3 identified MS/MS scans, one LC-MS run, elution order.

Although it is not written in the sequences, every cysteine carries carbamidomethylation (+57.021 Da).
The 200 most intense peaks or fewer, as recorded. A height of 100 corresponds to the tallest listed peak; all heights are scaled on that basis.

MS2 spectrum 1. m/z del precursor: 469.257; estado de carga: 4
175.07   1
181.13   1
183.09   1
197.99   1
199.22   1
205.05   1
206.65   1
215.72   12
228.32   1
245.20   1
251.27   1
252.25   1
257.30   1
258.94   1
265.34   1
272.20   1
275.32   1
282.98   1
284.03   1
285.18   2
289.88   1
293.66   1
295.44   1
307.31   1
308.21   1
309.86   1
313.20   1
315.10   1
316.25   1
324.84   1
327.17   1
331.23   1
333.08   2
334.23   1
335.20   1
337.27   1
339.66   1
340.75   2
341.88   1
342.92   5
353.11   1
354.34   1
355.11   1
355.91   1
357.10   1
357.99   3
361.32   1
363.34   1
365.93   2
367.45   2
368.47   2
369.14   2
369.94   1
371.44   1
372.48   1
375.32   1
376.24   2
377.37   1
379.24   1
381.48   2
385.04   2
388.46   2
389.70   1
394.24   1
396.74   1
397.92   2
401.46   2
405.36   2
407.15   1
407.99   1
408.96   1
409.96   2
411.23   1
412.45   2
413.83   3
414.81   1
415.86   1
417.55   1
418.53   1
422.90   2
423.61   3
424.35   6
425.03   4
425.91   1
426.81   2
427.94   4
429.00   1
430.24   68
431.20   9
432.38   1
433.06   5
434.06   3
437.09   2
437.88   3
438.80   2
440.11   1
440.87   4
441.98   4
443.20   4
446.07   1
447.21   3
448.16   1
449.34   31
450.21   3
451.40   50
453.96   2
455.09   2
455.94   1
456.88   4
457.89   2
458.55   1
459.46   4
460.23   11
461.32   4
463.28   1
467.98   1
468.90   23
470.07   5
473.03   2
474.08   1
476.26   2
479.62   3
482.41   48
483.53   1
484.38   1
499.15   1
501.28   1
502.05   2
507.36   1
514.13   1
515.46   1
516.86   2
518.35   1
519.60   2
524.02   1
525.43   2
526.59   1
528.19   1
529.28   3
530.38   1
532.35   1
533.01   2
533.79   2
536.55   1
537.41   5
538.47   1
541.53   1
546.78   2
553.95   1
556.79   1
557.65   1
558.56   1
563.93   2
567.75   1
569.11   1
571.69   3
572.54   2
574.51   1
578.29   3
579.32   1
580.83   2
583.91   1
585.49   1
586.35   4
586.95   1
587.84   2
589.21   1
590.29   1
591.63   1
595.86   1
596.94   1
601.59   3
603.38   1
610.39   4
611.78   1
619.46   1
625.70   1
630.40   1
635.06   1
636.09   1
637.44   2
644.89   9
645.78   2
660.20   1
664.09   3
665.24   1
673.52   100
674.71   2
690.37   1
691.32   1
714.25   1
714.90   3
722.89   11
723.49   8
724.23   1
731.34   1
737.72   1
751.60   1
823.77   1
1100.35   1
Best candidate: RAAATRDFLASQGVPASR (fairly high, 90%)
Molecular formula: C79H132N28O25; Calculated mass: 1872.9918 Da; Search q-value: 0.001; Order not fixed by the main ion series: R1-A10, A16-R18
Identified fragments: {"215.72": "y4(2+)", "333.08": "y3", "430.24": "y4", "431.20": "y4 M+1", "449.34": "b13(3+)", "482.41": "b14(3+)", "529.28": "y5", "530.38": "y5 M+1", "537.41": "b10(2+)", "580.83": "b11(2+)", "586.35": "y6", "610.39": "b6-NH3", "644.89": "b12(2+)", "673.52": "b13(2+)", "722.89": "b14(2+)"}

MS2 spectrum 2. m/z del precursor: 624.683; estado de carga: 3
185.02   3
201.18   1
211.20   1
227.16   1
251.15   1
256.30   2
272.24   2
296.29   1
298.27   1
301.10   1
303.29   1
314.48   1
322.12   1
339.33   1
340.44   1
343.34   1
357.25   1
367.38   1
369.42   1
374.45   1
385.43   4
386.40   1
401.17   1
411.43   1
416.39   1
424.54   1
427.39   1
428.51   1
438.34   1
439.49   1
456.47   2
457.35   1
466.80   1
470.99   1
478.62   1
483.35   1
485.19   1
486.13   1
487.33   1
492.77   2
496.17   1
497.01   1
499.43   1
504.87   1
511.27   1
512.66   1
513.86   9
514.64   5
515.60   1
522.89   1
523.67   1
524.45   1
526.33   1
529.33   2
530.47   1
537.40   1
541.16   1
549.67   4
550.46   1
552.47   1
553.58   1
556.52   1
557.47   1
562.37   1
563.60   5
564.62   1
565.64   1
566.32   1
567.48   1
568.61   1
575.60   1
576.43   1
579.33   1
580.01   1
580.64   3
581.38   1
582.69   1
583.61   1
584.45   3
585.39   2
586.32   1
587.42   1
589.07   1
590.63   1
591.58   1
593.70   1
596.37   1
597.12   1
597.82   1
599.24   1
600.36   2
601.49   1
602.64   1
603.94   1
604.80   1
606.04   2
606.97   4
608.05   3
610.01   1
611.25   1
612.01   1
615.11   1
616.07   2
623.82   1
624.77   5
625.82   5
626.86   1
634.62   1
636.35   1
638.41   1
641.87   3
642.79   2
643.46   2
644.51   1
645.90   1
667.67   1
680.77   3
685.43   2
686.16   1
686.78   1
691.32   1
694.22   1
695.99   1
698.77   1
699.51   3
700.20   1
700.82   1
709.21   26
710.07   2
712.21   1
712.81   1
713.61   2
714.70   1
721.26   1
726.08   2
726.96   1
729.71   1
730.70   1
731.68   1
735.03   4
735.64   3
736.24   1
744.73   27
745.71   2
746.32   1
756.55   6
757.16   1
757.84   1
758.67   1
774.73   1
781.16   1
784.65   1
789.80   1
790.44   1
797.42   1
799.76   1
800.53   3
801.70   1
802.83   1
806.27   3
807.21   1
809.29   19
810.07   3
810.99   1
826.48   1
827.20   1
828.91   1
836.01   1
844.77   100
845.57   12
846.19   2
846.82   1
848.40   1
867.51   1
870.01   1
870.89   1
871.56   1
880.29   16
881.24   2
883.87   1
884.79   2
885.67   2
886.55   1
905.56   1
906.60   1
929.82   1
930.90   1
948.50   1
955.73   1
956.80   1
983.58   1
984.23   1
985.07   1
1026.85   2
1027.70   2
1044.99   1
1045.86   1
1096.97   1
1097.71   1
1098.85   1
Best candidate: LAAEAGLSDLSLEEVVKK (fairly high, 90%)
Molecular formula: C82H142N20O29; Calculated mass: 1871.0252 Da; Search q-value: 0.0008; Order not fixed by the main ion series: L7-S8, D9-K18
Identified fragments: {"385.43": "b4", "386.40": "b4 M+1", "580.64": "y10(2+)", "584.45": "y5-H2O", "680.77": "y12(2+)", "709.21": "y13(2+)", "735.64": "y14-H2O(2+)", "744.73": "y14(2+)", "809.29": "y15(2+)", "844.77": "y7 or y16(2+)", "880.29": "y17(2+)", "1026.85": "y9-H2O"}

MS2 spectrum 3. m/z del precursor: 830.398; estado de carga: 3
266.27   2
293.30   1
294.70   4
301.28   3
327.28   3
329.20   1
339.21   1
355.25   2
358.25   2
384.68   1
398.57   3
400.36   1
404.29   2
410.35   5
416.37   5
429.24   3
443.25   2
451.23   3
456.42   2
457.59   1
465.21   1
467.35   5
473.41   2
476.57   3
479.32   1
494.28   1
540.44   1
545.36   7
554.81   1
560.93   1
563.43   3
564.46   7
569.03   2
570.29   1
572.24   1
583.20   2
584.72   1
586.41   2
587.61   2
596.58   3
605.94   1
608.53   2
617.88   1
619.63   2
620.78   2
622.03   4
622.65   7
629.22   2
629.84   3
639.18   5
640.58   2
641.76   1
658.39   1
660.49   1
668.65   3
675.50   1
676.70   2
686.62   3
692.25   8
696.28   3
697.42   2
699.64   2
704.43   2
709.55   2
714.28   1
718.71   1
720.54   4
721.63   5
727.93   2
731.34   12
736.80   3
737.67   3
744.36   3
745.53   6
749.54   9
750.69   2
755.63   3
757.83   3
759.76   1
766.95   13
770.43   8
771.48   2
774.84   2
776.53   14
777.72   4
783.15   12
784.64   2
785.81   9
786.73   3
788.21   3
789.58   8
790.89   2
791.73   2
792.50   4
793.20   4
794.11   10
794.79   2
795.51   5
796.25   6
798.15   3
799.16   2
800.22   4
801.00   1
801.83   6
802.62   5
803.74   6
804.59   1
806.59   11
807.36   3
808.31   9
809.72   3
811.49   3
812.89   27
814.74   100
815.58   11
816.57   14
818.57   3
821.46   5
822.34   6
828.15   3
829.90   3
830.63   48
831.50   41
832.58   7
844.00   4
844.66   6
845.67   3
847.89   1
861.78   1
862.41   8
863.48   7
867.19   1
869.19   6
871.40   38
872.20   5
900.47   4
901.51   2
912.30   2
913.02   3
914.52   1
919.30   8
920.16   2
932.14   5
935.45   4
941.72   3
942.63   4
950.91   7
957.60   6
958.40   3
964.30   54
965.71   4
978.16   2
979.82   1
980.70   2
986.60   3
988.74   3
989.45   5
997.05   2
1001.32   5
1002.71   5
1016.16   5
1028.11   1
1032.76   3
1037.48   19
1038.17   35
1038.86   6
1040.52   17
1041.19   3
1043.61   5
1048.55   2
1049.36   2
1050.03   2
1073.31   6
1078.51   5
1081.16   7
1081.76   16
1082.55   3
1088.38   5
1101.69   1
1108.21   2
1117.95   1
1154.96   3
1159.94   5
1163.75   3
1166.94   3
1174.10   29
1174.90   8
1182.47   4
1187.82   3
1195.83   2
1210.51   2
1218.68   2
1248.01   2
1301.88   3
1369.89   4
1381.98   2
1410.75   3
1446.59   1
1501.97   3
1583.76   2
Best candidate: AADASFWLGEAQYSQGKFNEAAK (fairly high, 90%)
Molecular formula: C112H161N29O36; Calculated mass: 2488.1659 Da; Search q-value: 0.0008; Order not fixed by the main ion series: D3-S5, A11-Y13, Q15-K23
Identified fragments: {"731.34": "b7-H2O", "749.54": "b14(2+)", "783.15": "y21(3+)", "785.81": "y14(2+)", "814.74": "y15(2+)", "862.41": "b8", "871.40": "y16(2+)", "919.30": "b9", "920.16": "b9 M+1", "964.30": "y17(2+)", "1037.48": "y18(2+)", "1048.55": "b10", "1174.10": "y21(2+)", "1410.75": "b13"}

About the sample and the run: Proteolytic enzyme: trypsin. Which instrument? LTQ Orbitrap Elite. MS2 resolution: low (0.5 m/z tolerance).